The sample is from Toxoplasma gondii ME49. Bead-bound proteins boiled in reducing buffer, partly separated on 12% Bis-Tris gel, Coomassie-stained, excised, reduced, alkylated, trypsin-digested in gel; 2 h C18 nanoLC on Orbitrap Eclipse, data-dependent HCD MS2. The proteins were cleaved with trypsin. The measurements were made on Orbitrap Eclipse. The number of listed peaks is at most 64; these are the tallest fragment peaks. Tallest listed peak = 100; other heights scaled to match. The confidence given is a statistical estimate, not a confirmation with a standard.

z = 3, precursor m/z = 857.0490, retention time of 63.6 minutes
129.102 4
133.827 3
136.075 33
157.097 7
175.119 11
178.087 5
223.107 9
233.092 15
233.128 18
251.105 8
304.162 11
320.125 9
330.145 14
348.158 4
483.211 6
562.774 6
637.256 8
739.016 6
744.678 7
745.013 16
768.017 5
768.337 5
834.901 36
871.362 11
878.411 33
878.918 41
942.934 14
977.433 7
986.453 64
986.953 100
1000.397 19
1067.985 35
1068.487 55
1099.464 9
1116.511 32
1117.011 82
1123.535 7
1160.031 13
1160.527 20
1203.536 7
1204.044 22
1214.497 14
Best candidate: YSSPYSESPGIYDREYIEEER
Estimated probability: 0.99
PTMs: none; Molecular formula: C113H161N27O42; Bonds covered: 11 of 20; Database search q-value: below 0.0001; Species: Toxoplasma gondii; Measured neutral mass: 2568.125 Da
Annotated peaks: 175.119 is y1 +R; 304.162 is y2 +E; 1123.535 is y8; 834.901 is y13++; 878.411 is y14++ +S; 942.934 is y15++ +E; 986.453 is y16++ +S; 1067.985 is y17++ +Y; 1116.511 is y18++ +P; 744.678 is y18+++; 1160.031 is y19++ +S; 1203.536 is y20++ +S; 251.105 is b2 +YS; 977.433 is y16-H2O++; 233.092 is b2-H2O; 320.125 is b3-H2O; 223.107 is a2; 330.145 is internal SPY-H2O; 348.158 is internal SPY; 136.075 is Y immonium; 745.013 is y18+++ M+1; 878.918 is y14++ M+1; 986.953 is y16++ M+1; 1068.487 is y17++ M+1; 1117.011 is y18++ M+1; 1160.527 is y19++ M+1